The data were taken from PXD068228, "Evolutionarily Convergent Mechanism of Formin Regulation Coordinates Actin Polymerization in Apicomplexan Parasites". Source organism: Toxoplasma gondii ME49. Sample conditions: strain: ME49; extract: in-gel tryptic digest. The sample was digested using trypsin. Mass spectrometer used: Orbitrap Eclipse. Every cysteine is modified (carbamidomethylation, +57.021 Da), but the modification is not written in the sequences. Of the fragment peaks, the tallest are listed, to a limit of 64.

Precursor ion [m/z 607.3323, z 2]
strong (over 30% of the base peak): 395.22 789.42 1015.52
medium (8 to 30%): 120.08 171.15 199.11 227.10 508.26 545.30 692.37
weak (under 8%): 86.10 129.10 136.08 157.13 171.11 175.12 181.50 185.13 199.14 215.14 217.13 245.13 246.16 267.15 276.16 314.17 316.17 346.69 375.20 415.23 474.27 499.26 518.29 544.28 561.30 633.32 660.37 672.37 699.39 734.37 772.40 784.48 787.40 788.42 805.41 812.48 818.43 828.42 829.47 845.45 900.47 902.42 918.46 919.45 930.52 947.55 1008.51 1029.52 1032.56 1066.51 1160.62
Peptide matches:
#1 VVPEPFAVEAR | 99%
Error: -0.2 ppm; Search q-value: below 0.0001; From protein: Nuclease and tudor domain-containing protein (SND1, A0A125YS68); Taxon: Toxoplasma gondii; Observed mass: 1212.650 Da; Residues the ladder does not order: none
Annotated peaks: y7 (789.42), y9 (1015.52), y7^2 (395.22), int(PE) (227.10), int(PE-CO) (199.11), a2 (171.15), y5 (545.30), y9^2 (508.26), y6 (692.37), immonium F (120.08), y4 (474.27), y8 (918.46), y2 (246.16), b2 (199.14), int(PF) (245.13), int(PF-CO) (217.13), y1 (175.12), y3 (375.20), y9-H2O^2 (499.26), int(PFA) (316.17), y7-NH3 (772.40), int(PFAVE) (544.28), y6^2 (346.69), int(PFAV) (415.23), int(AV) (171.11)